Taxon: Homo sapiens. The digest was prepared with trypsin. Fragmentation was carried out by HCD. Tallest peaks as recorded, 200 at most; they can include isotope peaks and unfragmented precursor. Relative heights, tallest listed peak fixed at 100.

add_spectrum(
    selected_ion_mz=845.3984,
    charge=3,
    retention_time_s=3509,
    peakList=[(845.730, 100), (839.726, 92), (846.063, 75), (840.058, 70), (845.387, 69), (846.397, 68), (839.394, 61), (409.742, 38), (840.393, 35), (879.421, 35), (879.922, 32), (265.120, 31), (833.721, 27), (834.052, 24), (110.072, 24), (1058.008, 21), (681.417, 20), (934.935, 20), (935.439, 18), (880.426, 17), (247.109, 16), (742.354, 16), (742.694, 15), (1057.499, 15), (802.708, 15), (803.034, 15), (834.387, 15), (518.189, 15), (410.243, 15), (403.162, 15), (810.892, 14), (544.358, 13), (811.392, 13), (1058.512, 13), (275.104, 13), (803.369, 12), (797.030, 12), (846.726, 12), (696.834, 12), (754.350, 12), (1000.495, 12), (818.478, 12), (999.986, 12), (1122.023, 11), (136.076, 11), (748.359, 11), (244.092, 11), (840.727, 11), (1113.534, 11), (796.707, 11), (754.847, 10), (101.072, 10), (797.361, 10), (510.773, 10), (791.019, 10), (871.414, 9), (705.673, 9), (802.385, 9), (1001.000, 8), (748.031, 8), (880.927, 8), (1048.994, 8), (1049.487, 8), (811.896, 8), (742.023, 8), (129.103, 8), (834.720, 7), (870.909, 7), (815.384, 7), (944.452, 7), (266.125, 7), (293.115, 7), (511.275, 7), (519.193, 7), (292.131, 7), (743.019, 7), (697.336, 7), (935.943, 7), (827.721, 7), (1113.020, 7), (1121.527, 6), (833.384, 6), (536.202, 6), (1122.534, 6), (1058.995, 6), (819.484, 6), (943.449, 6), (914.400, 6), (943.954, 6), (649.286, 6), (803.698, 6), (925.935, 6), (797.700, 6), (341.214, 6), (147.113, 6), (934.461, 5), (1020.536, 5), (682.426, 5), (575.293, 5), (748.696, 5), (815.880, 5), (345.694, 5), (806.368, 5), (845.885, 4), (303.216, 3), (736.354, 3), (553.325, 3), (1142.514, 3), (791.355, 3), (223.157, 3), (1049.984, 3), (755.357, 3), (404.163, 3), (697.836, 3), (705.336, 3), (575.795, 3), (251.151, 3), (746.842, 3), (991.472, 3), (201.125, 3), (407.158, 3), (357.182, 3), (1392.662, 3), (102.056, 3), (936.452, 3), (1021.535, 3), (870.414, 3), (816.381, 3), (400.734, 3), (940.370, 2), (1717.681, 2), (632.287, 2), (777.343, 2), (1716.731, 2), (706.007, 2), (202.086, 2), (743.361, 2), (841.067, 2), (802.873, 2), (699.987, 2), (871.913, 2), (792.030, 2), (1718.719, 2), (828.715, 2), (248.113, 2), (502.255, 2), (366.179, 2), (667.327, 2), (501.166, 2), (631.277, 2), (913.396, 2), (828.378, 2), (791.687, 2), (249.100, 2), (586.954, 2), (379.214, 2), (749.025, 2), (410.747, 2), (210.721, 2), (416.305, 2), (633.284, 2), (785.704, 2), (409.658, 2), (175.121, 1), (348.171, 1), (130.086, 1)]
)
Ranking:
1) EYQDLQHLDNEESDHHQLRK	very high, 99%
Molecular formula: C106H160N34O39
Theoretical neutral mass: 2533.1582 Da
Error: +6.0 ppm
Intensity explained: 59%
Residues the ladder does not order: E1-Y2, N10-E11, S13-D14
Assigned peaks:
* 839.726 = precursor-18^3 M+1
* 840.058 = precursor-18^3 M+2
* 839.394 = precursor-18^3
* 409.742 = y6^2
* 840.393 = precursor-18^3 M+3
* 879.421 = y14^2
* 879.922 = y14^2 M+1
* 265.120 = a2
* 110.072 = Imm-H
* 1058.008 = y17^2 M+1
* 681.417 = y5
* 934.935 = y15-17^2
* 935.439 = y15-17^2 M+1
* 880.426 = y14^2 M+2
* 1057.499 = y17^2
* 518.189 = b4-18
* 410.243 = y6^2 M+1
* 403.162 = b3-18
* 810.892 = y13^2
* 544.358 = y4
* 811.392 = y13^2 M+1
* 1058.512 = y17^2 M+2
* 275.104 = b2-18
* 696.834 = y11^2
* 754.350 = y12^2
* 1000.495 = y16^2 M+1
* 818.478 = y6
* 999.986 = y16^2
* 1122.023 = y18^2 M+1
* 136.076 = Imm-Y
* 748.359 = y18^3 M+1
* 244.092 = QD internal
* 754.847 = y12^2 M+1
* 101.072 = Imm-Q
* 510.773 = y8^2
* 871.414 = y14-17^2 M+1
* 802.385 = y13-17^2
* 1001.000 = y16^2 M+2
* 748.031 = y18^3
* 880.927 = y14^2 M+3
* 1048.994 = y17-17^2
* 1049.487 = y17-17^2 M+1
* 811.896 = y13^2 M+2
* 129.103 = y1-18
* 870.909 = y14-17^2
* 944.452 = y15^2 M+2
* 266.125 = QH internal
* 293.115 = b2
* 511.275 = y8^2 M+1
* 519.193 = b4-18 M+1
* 292.131 = YQ internal
* 697.336 = y11^2 M+1
* 935.943 = y15-17^2 M+2
* 1113.020 = y18-17^2
* 1121.527 = y18^2
* 536.202 = b4
* 1122.534 = y18^2 M+2
* 819.484 = y6 M+1
* 943.449 = y15^2
* 914.400 = b7
* 943.954 = y15^2 M+1
* 649.286 = b5
* 341.214 = y5^2
* 147.113 = y1
* 1020.536 = y8
* 682.426 = y5 M+1
* 575.293 = y9^2
* 748.696 = y18^3 M+2
* 303.216 = y2
* 1142.514 = b9
* 223.157 = HL-28 internal
* 1049.984 = y17-17^2 M+2
* 404.163 = b3-18 M+1
* 697.836 = y11^2 M+2
* 705.336 = y17^3
* 575.795 = y9^2 M+1
* 251.151 = HL internal
* 991.472 = y16-17^2
* 407.158 = YQD internal
* 1392.662 = y11
* 102.056 = a1
* 936.452 = y15-17^2 M+3
* 1021.535 = y8 M+1
* 870.414 = y14-18^2
* 777.343 = b6
* 871.913 = y14-17^2 M+2
* 502.255 = y8-17^2
* 366.179 = HLD internal
* 631.277 = b5-18
* 749.025 = y18^3 M+3
* 410.747 = y6^2 M+2
* 416.305 = y3
* 130.086 = y1-17